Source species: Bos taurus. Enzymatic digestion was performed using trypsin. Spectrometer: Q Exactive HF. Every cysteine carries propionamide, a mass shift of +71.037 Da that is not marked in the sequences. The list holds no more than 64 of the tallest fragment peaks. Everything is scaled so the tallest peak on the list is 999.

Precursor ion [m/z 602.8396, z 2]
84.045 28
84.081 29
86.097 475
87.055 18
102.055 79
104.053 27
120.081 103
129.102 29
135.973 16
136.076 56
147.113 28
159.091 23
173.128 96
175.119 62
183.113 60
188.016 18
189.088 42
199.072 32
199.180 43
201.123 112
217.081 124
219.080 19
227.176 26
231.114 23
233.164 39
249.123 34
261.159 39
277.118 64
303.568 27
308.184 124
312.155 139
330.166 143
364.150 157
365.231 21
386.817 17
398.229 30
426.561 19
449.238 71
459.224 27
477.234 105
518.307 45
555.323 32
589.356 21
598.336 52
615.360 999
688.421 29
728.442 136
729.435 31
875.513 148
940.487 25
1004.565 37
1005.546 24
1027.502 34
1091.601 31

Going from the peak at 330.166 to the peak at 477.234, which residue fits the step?
A difference of 147.068 is observed; it matches phenylalanine (F), residue mass 147.068.

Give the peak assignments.
y1 +R	175.119
y4 +PVF	518.307
y5 +P	615.360
y5++	308.184
y6 +I	728.442
y7 +F	875.513
b2 +LS	201.123
b3 +E	330.166
b4 +F	477.234
y5-NH3	598.336
b2-H2O	183.113
b3-H2O	312.155
b4-H2O	459.224
a2	173.128
a4	449.238
internal SE-CO	189.088
internal SE-H2O	199.072
internal SE	217.081
internal FI-CO	233.164
internal EF-CO	249.123
internal FI	261.159
internal EF	277.118
internal SEF	364.150
immonium E-H2O	84.045
immonium L/I	86.097
immonium E	102.055
immonium F	120.081

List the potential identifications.
LSEFIPPVFR (prob. 99%)

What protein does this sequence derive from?
WASH complex subunit 5 (WASHC5, A0A3Q1MD22), residues 32 to 41.

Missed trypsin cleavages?
None were missed.

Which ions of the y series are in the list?
y1, y4, y5, y6 and y7.

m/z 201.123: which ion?
The ion observed at m/z 201.123 is b2. It represents the first 2 residues (LS), charge 1+.